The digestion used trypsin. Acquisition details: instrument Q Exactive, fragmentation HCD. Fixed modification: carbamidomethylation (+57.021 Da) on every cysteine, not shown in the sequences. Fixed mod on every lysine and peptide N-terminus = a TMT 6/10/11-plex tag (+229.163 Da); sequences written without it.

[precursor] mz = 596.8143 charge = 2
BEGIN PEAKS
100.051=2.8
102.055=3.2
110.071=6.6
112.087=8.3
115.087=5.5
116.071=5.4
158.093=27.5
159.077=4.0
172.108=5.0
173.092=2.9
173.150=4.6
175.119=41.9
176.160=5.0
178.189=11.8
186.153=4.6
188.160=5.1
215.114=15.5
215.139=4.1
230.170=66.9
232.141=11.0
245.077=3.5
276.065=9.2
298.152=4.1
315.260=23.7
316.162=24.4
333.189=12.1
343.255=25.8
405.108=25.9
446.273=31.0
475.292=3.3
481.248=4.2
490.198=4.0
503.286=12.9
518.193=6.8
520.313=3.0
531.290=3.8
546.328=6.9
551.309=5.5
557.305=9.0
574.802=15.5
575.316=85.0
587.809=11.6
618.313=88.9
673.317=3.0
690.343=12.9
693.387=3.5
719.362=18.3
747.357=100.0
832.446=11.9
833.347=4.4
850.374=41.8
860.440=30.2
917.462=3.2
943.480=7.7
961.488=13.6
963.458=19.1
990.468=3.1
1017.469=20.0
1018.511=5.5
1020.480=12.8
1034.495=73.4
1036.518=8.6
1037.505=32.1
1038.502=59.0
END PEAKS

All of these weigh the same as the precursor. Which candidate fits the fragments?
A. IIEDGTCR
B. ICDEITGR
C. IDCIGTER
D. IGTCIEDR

B fits best.

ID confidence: high, 99%
Peak annotations:
mz,ion
175.119,y1
232.141,y2
333.189,y3
446.273,y4
575.316,y5
690.343,y6
850.374,y7
343.255,b1
503.286,b2
618.313,b3
747.357,b4
860.440,b5
961.488,b6
1018.511,b7
158.093,y1-NH3
215.114,y2-NH3
316.162,y3-NH3
557.305,y5-H2O
673.317,y6-NH3
833.347,y7-NH3
943.480,b6-H2O
315.260,a1
475.292,a2
719.362,a4
832.446,a5
587.809,p-H2O²⁺
159.077,internal-TG
215.139,internal-IT
245.077,internal-DE
276.065,internal-CD
405.108,internal-CDE
518.193,internal-CDEI
102.055,imm E
112.087,imm R-NH3
230.170,whole tag